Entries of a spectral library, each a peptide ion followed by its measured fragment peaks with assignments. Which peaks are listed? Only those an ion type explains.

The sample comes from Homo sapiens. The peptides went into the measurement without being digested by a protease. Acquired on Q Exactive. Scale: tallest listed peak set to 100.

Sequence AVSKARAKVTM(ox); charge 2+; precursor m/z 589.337
143.118; 6 a2+,
166.053; 4 y1+,
171.113; 3 b2+,
267.101; 7 y2+,
456.293; 3 b9++,
580.832; 2 precursor-NH3++,
728.441; 1 y7-CH4SO+,
792.437; 4 y7+,
812.511; 7 b8+,
883.585; 4 a9+,
911.577; 10 b9+,
920.535; 3 y8+,
943.570; 7 y9-CH4SO+,
989.560; 1 y9-H2O+,
990.538; 2 y9-NH3+,
994.614; 3 b10-H2O+,
1007.567; 17 y9+,
1012.623; 11 b10+,
1106.633; 2 y10+,
1177.672; 100 precursor+
Assignment confidence: 99%

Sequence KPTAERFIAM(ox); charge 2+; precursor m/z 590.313
166.053; 7 y1+,
208.144; 1 b2-H2O+,
209.128; 4 b2-NH3+,
226.154; 13 b2+,
237.090; 7 y2+,
653.345; 2 y5+,
718.389; 2 y6-CH4SO+,
782.384; 4 y6+,
789.424; 5 y7-CH4SO+,
813.422; 1 b7-NH3+,
853.424; 16 y7+,
890.471; 14 y8-CH4SO+,
915.535; 6 a8+,
936.457; 9 y8-H2O+,
943.535; 10 b8+,
954.465; 34 y8+,
987.518; 42 y9-CH4SO+,
1014.573; 13 b9+,
1033.513; 4 y9-H2O+,
1051.523; 83 y9+,
1179.621; 100 precursor+
Assignment confidence: 99%